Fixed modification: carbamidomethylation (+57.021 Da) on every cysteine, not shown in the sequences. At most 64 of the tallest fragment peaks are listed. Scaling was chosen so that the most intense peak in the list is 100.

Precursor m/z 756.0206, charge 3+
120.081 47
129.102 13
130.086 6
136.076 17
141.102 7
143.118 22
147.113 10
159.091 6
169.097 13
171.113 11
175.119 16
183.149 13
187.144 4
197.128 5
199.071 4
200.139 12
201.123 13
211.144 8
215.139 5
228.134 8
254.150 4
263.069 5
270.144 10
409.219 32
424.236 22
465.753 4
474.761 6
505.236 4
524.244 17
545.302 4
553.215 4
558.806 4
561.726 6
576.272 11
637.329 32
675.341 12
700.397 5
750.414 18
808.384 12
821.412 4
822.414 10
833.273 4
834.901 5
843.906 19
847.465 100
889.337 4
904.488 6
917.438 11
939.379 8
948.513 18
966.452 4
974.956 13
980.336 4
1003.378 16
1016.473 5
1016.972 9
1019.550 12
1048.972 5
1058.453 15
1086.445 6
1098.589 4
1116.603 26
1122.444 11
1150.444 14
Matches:
  GLM(ox)DFAAENFPSTPLLDYAR + a sodium ion in place of a proton (+21.982 Da) (site open) - 0.90
Neutral mass: 2265.040 Da
Annotation:
mz,ion
120.081,imm. F
136.076,imm. Y
143.118,a2
171.113,b2
175.119,y1
183.149,internal PL-28
211.144,internal PL
254.150,b3-64
263.069,internal M(ox)D
409.219,y3
424.236,y7(2+)
465.753,y8-18(2+)
474.761,y8(2+)
524.244,y4
637.329,y5
750.414,y6
808.384,y14(2+)
834.901,y15-18(2+)
843.906,y15(2+)
847.465,y7
917.438,y16(2+)
948.513,y8
974.956,y17(2+)

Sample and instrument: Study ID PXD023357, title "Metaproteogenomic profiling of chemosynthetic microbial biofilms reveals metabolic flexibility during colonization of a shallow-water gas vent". The sample: organism: microbial mat metagenome (Epsilon- and Gammaproteobacteria); material: filamentous microbial biofilm; setting: shallow-water marine gas vent, about 3 m depth; extract: total protein, Laemmli buffer and urea, in-gel trypsin digest; method: label-free nanoLC-MS/MS, C18, Q Exactive HF, data-dependent acquisition. Protein cleavage by trypsin.